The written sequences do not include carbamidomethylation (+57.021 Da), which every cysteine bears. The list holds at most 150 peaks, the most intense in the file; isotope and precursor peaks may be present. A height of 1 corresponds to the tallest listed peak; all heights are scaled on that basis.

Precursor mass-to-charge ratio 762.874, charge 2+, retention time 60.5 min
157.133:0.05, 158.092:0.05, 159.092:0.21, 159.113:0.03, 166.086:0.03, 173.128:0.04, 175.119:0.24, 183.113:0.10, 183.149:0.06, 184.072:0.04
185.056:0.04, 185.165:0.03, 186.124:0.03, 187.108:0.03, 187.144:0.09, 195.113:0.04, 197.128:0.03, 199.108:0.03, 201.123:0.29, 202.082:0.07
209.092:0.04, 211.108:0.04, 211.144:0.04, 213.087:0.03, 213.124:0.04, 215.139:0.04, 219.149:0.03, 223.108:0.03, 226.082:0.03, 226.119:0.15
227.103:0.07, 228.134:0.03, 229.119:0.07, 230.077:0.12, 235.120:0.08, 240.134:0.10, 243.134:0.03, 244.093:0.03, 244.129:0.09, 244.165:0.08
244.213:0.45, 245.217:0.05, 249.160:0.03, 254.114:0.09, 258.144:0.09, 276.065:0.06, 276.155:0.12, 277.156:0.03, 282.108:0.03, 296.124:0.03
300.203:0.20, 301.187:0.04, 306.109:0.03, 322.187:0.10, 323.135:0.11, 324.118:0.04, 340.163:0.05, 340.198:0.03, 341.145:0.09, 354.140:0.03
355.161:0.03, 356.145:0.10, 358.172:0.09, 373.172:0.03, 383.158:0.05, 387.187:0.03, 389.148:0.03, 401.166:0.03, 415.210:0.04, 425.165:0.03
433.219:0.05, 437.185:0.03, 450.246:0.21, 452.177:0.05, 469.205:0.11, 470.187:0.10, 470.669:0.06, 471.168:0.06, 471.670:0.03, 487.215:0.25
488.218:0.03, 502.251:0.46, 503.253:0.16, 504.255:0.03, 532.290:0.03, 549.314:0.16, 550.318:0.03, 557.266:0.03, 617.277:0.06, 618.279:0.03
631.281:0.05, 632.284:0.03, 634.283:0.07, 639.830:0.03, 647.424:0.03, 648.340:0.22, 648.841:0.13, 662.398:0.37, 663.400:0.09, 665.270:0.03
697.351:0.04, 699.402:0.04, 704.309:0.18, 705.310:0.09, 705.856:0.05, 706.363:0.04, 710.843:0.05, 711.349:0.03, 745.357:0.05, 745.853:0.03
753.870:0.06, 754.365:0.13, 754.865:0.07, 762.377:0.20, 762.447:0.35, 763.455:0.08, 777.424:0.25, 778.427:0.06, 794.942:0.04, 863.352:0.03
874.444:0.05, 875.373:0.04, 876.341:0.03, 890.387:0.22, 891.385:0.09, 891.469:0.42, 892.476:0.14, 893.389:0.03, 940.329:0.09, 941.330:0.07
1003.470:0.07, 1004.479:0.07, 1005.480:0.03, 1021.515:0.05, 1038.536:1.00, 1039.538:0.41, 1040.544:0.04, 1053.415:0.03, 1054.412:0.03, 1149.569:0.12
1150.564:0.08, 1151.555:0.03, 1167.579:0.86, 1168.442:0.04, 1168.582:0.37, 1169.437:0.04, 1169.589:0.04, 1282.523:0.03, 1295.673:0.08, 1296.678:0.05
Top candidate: NDKEFNDLVQFR
Confidence: 99%
Modified residues: none | Chemical formula: C67H101N19O22 | Share of listed intensity explained: 54% | Backbone bonds with an ion: 11 of 11 | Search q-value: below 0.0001 | Protein's organism: Entamoeba histolytica | Observed mass: 1523.733 Da | Order taken from the database: none
Fragment matches: y1-NH3 = 158.09 | y1 = 175.12 | int DL-CO = 201.12 | a2 = 202.08 | int VQ = 228.13 | int DL = 229.12 | b2 = 230.08 | int KE-H2O = 240.13 | int DK = 244.13 | int KE = 258.14 | y2 = 322.19 | b3-H2O = 340.16 | b3-NH3 = 341.15 | int DKE-H2O = 355.16 | b3 = 358.17 | int DKE = 373.17 | y3-NH3 = 433.22 | y3 = 450.25 | b4-H2O = 469.21 | b4-NH3 = 470.19 | b4 = 487.22 | b4 M+1 = 488.22 | y4-NH3 = 532.29 | y4 = 549.31 | y4 M+1 = 550.32 | b5 = 634.28 | y10-NH3²⁺ = 639.83 | y10²⁺ = 648.34 | y10²⁺ M+1 = 648.84 | y5 = 662.40 | y5 M+1 = 663.40 | y11²⁺ = 705.86 | y11²⁺ M+1 = 706.36 | p-H2O²⁺ = 753.87 | p-NH3²⁺ = 754.37 | p-NH3²⁺ M+1 = 754.87 | y6 = 777.42 | y6 M+1 = 778.43 | b7 = 863.35 | y7-NH3 = 874.44 | y7 = 891.47 | y7 M+1 = 892.48 | y8-NH3 = 1021.52 | y8 = 1038.54 | y8 M+1 = 1039.54 | y8 M+2 = 1040.54 | y9-H2O = 1149.57 | y9-H2O M+1 = 1150.56 | y9 = 1167.58 | y9 M+1 = 1168.58 | y9 M+2 = 1169.59 | y10 = 1295.67 | y10 M+1 = 1296.68

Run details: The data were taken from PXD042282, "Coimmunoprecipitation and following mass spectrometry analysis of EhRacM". Derived from Entamoeba histolytica HM-1:IMSS. Digest: trypsin. For these measurements the instrument was Orbitrap Fusion Lumos.